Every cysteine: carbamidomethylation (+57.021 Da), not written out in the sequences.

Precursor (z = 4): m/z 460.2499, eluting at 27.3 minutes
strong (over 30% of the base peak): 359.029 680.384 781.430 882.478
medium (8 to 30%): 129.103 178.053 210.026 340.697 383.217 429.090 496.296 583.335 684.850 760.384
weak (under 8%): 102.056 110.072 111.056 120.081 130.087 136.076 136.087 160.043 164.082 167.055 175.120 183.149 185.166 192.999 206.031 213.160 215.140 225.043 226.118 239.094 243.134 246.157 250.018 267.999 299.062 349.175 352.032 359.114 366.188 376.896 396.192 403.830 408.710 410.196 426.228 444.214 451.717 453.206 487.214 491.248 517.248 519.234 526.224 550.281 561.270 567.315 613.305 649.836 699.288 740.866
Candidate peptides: {"KVLEAGDDKTTPSLHAR": 0.99}
Chemical formula: C78H132N24O27 | Calculated mass: 1836.9694 Da | Mass error: +0.6 ppm | Backbone bonds with an ion: 9 of 16 | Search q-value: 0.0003 | Neutral mass: 1836.970 Da | Order taken from the database: K1-E4, A5-K9
Peak identities:
imm(E) 102.06
imm(H) 110.07
y1 175.12
int(VL-28) 185.17
int(VL) 213.16
int(LE-28) 215.14
int(LE) 243.13
y2 246.16
y6^2 340.70
y3-17 366.19
y3 383.22
y4 496.30
y5 583.34
y6 680.38
y13^2 684.85
y7 781.43
y8 882.48

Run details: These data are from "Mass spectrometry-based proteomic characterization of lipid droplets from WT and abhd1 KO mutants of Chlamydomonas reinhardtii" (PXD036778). Sample from Chlamydomonas reinhardtii. Conditions of this sample: material: isolated lipid droplets; treatment: nitrogen starvation; genotype: abhd1-1 knockout. The peptides result from digestion with trypsin. Source instrument: Q Exactive HF.